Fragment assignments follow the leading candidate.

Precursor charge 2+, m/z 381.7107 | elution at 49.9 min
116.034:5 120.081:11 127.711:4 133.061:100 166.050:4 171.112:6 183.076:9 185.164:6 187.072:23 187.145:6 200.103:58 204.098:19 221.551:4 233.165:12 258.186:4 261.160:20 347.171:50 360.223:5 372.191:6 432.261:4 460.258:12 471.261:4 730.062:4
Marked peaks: 133.061 [y1 +N] | 204.098 [y2 +A] | 200.103 [b2 +AQ] | 347.171 [b3 +F] | 460.258 [b4 +L] | 116.034 [y1-NH3] | 187.072 [y2-NH3] | 183.076 [b2-NH3] | 432.261 [a4] | 171.112 [internal VA] | 233.165 [internal FL-CO] | 261.160 [internal FL] | 120.081 [immonium F]
Best match: AQFLVAN
Estimated confidence: 98%
Mass error: -0.4 ppm
Matched intensity: 88%
Protein match: Retroviral-like aspartic protease 1 (ASPRV1, Q53RT3)
Organism: Homo sapiens
Cleavage: one end was not made by the enzyme

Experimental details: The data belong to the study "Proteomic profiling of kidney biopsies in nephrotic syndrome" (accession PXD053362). Source species: Homo sapiens. Proteolysis was carried out with trypsin. Instrument: Orbitrap Exploris 480, HCD.